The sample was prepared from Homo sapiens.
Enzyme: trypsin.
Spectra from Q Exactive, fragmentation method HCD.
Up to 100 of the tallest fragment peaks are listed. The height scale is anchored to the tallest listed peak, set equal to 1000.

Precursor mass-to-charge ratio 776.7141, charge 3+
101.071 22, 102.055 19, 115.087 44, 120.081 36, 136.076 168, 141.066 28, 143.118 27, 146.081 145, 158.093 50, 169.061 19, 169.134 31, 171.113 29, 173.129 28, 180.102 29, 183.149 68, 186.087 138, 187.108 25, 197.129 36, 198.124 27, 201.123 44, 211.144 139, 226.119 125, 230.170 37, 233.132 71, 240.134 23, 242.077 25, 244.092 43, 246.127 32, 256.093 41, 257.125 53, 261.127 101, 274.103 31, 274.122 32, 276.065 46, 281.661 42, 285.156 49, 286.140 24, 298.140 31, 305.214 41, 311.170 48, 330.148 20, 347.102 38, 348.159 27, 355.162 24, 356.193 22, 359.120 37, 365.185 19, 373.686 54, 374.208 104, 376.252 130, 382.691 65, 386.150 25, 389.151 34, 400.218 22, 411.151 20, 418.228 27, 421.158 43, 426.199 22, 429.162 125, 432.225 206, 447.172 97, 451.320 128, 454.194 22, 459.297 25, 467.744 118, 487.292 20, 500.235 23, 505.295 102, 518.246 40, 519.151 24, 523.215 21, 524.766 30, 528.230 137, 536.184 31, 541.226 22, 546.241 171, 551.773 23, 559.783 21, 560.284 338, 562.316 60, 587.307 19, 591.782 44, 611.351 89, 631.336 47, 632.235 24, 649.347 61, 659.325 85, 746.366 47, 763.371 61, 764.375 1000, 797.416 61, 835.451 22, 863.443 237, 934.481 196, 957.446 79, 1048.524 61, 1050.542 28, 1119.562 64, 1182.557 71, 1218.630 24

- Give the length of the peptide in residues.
  A total of 20 residues.

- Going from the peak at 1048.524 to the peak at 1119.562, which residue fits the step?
  Subtraction gives 71.038, which matches the residue mass of alanine (A) (71.037).

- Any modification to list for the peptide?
  Modified: yes (a TMTpro tag on the N-terminus, carbamidomethylation on C16 and oxidation on M18).

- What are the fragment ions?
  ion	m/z
b1	376.25
b2	505.30
b3	562.32
b4	649.35
b5	764.38
b6	863.44
b7	934.48
b8	1048.52
b9	1119.56
b10	1218.63
y2-H2O	201.12
y3-H2O	348.16
b4-H2O	631.34
b5-H2O	746.37
a6	835.45
DGA internal	244.09
EGS-H2O internal	256.09
ANA internal	257.13
EGS internal	274.10
VAN internal	285.16
DVA internal	286.14
ADC[Carbamidomethyl] internal	347.10
VANA internal	356.19
DGAD internal	359.12
IM[Oxidation]L internal	374.21
DC[Carbamidomethyl]I internal	389.15
C[Carbamidomethyl]IM[Oxidation] internal	421.16
DC[Carbamidomethyl]IM[Oxidation] internal	536.18
immonium E	102.06
cleaved tag	305.21

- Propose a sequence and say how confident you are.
  [TMTpro]-AEGSDVANAVLDGADC[Carbamidomethyl]IM[Oxidation]LS [0.90]